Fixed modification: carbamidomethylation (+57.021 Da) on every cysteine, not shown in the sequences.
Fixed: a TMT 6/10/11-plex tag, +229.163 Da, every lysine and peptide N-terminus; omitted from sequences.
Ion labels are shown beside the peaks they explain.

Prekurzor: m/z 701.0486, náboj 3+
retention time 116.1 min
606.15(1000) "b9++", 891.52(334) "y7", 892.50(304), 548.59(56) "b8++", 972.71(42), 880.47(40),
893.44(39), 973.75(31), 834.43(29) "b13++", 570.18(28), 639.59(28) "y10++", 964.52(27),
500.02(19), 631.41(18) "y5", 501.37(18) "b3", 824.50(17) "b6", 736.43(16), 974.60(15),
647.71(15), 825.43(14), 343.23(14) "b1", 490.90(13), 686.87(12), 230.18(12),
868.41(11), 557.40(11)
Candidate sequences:
  ITGPPERDDPYPVLFR 99%
Theoretical neutral mass: 2100.1207 Da
Precursor error: +1.6 ppm
Intensity explained: 70%
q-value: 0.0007
Protein: Protein virilizer homolog (VIRMA, Q69YN4)
Protein positions: 659-674
Organism: Homo sapiens
Observed mass: 2100.124 Da
Order taken from the database: T2-G3, P4-E6, R7-D8, P10-Y11, P12-V13, L14-R16

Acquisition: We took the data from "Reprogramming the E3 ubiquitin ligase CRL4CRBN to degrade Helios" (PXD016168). The sample under study is from Homo sapiens. Sample details: run type: fraction series; strain: Jurkat; material: cells; health: T-cell acute lymphoblastic leukemia cell line; time: 4 hours; tmt channels: vehicle (DMSO) x3, ALV1 1 µM, ALV2 1 µM; fraction: 3. Digestion protease: trypsin. The mass spectrometer used was Orbitrap Fusion Lumos, with CID as the fragmentation method. Expect fragment mass errors of up to 0.5 m/z.